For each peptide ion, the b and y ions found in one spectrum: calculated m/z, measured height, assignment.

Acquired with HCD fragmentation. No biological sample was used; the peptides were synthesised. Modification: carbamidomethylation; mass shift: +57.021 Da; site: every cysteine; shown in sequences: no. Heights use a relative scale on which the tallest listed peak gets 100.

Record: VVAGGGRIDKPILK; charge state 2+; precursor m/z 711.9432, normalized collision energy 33
1. 147.113 <42> <y1>
2. 199.144 <100> <b2>
3. 260.197 <83> <y2>
4. 270.181 <16> <b3>
5. 327.203 <2> <b4>
6. 373.281 <5> <y3>
7. 470.334 <52> <y4>
8. 477.280 <2> <b10²⁺>
9. 525.806 <23> <b11²⁺>
10. 577.356 <8> <y11²⁺>
11. 582.348 <10> <b12²⁺>
12. 597.347 <7> <b7>
13. 598.429 <45> <y5>
14. 612.875 <35> <y12²⁺>
15. 638.890 <13> <b13²⁺>
16. 662.409 <25> <y13²⁺>
17. 710.431 <4> <b8>
18. 713.456 <2> <y6>
19. 825.458 <90> <b9>
20. 953.553 <68> <b10>
21. 1153.705 <16> <y11>
22. 1163.690 <39> <b12>
23. 1224.742 <46> <y12>
24. 1276.774 <13> <b13>
25. 1323.811 <3> <y13>

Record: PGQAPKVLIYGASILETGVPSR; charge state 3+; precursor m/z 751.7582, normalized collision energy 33
1. 155.081 <7> <b2>
2. 175.119 <12> <y1>
3. 262.151 <2> <y2>
4. 283.140 <26> <b3>
5. 339.700 <1> <b7²⁺>
6. 354.177 <45> <b4>
7. 359.204 <71> <y3>
8. 396.242 <3> <b8²⁺>
9. 451.230 <6> <b5>
10. 452.784 <2> <b9²⁺>
11. 458.272 <16> <y4>
12. 515.294 <56> <y5>
13. 534.316 <5> <b10²⁺>
14. 562.827 <7> <b11²⁺>
15. 579.325 <5> <b6>
16. 598.345 <13> <b12²⁺>
17. 616.341 <78> <y6>
18. 641.861 <16> <b13²⁺>
19. 678.393 <7> <b7>
20. 745.384 <91> <y7>
21. 791.477 <15> <b8>
22. 858.468 <100> <y8>
23. 904.561 <29> <b9>
24. 971.552 <18> <y9>
25. 1058.584 <19> <y10>
26. 1067.625 <11> <b10>
27. 1124.646 <5> <b11>
28. 1129.621 <4> <y11>
29. 1186.643 <12> <y12>
30. 1195.683 <7> <b12>
31. 1282.715 <10> <b13>
32. 1349.706 <7> <y13>
33. 1395.799 <3> <b14>

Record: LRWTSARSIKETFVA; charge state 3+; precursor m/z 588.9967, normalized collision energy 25
1. 189.123 <39> <y2>
2. 436.248 <8> <b7²⁺>
3. 536.307 <25> <b9²⁺>
4. 561.319 <12> <y10²⁺>
5. 600.354 <32> <b10²⁺>
6. 664.875 <53> <b11²⁺>
7. 715.399 <39> <b12²⁺>
8. 788.933 <100> <b13²⁺>
9. 838.468 <10> <b14²⁺>

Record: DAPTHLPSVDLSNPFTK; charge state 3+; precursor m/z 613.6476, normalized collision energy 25
1. 147.113 <12> <y1>
2. 187.071 <42> <b2>
3. 248.160 <11> <y2>
4. 284.124 <3> <b3>
5. 403.724 <3> <y7²⁺>
6. 410.203 <3> <b8²⁺>
7. 459.738 <4> <b9²⁺>
8. 461.237 <3> <y8²⁺>
9. 492.282 <39> <y4>
10. 510.772 <5> <y9²⁺>
11. 517.251 <26> <b10²⁺>
12. 573.793 <14> <b11²⁺>
13. 602.814 <7> <y11²⁺>
14. 606.325 <35> <y5>
15. 617.309 <6> <b12²⁺>
16. 635.315 <21> <b6>
17. 659.356 <3> <y12²⁺>
18. 693.357 <100> <y6>
19. 806.441 <45> <y7>
20. 819.400 <19> <b8>
21. 826.936 <73> <y15²⁺>
22. 918.468 <13> <b9>
23. 921.468 <58> <y8>
24. 1020.536 <5> <y9>
25. 1033.495 <39> <b10>
26. 1204.621 <12> <y11>

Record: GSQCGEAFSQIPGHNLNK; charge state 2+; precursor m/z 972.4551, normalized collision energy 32
1. 145.061 <1> <b2>
2. 147.113 <2> <y1>
3. 261.156 <6> <y2>
4. 273.119 <3> <b3>
5. 374.240 <3> <y3>
6. 433.150 <4> <b4>
7. 488.283 <10> <y4>
8. 490.171 <2> <b5>
9. 619.214 <3> <b6>
10. 625.342 <6> <y5>
11. 682.363 <6> <y6>
12. 690.251 <5> <b7>
13. 756.384 <1> <y14²⁺>
14. 779.416 <100> <y7>
15. 836.399 <2> <y15²⁺>
16. 837.320 <3> <b8>
17. 892.500 <11> <y8>
18. 900.428 <1> <y16²⁺>
19. 924.352 <1> <b9>
20. 1020.559 <2> <y9>
21. 1052.410 <2> <b10>
22. 1107.591 <14> <y10>
23. 1165.494 <4> <b11>
24. 1254.659 <10> <y11>
25. 1325.696 <9> <y12>
26. 1454.739 <2> <y13>
27. 1511.760 <5> <y14>
28. 1570.670 <1> <b15>
29. 1671.791 <3> <y15>

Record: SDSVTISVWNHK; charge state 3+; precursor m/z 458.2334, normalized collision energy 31
1. 147.113 <16> <y1>
2. 203.066 <53> <b2>
3. 284.172 <27> <y2>
4. 290.098 <10> <b3>
5. 292.651 <3> <y4²⁺>
6. 342.185 <3> <y5²⁺>
7. 385.701 <11> <y6²⁺>
8. 389.167 <3> <b4>
9. 398.215 <19> <y3>
10. 442.243 <10> <y7²⁺>
11. 492.767 <14> <y8²⁺>
12. 542.301 <3> <y9²⁺>
13. 584.294 <45> <y4>
14. 585.817 <5> <y10²⁺>
15. 683.362 <22> <y5>
16. 770.394 <100> <y6>
17. 883.478 <24> <y7>
18. 984.526 <31> <y8>

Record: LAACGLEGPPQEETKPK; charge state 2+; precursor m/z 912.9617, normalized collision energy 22
1. 185.128 <3> <b2>
2. 244.166 <60> <y2>
3. 256.166 <4> <b3>
4. 372.261 <9> <y3>
5. 416.196 <9> <b4>
6. 473.218 <17> <b5>
7. 473.308 <15> <y4>
8. 586.302 <30> <b6>
9. 602.351 <6> <y5>
10. 676.856 <3> <y12²⁺>
11. 705.367 <10> <y13²⁺>
12. 715.344 <57> <b7>
13. 731.393 <5> <y6>
14. 772.366 <36> <b8>
15. 785.383 <52> <y14²⁺>
16. 820.901 <75> <y15²⁺>
17. 839.909 <4> <b16²⁺>
18. 856.420 <13> <y16²⁺>
19. 869.419 <6> <b9>
20. 956.505 <5> <y8>
21. 1053.557 <64> <y9>
22. 1094.530 <4> <b11>
23. 1110.579 <100> <y10>
24. 1223.573 <3> <b12>
25. 1239.622 <49> <y11>
26. 1352.615 <15> <b13>
27. 1409.727 <16> <y13>
28. 1453.663 <8> <b14>
29. 1569.758 <5> <y14>
30. 1581.758 <34> <b15>